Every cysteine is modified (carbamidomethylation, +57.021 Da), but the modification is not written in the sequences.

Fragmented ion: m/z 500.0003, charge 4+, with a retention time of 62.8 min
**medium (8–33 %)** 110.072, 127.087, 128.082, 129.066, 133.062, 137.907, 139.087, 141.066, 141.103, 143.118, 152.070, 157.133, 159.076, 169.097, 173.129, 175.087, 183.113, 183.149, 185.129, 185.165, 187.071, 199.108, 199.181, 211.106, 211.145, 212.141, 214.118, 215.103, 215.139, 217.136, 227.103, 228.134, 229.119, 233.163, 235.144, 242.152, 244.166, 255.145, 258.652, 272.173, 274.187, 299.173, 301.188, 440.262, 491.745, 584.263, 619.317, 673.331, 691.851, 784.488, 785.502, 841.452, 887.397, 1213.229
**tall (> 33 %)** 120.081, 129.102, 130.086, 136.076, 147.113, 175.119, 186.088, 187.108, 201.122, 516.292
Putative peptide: ANIPIMDTGENPEVPFPR (90%)
PTMs: none; Theoretical neutral mass: 1995.9724 Da
Peak annotations: [(175.119, "y1"), (272.173, "y2"), (516.292, "y4"), (258.652, "y4^2"), (841.452, "y7"), (186.088, "b2"), (299.173, "b3"), (255.145, "y2-NH3"), (120.081, "imm(F)")]

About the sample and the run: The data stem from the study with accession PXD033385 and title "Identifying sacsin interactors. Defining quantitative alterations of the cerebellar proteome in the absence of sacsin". The study covers Homo sapiens and Mus musculus. Sample details: strain: C57BL/6; material: cerebellum; genotype: wild type; extract: whole tissue lysate (8 M urea); method: Orbitrap Exploris 480. The protein sample was treated with trypsin for digestion. Note that fragmentation was by HCD.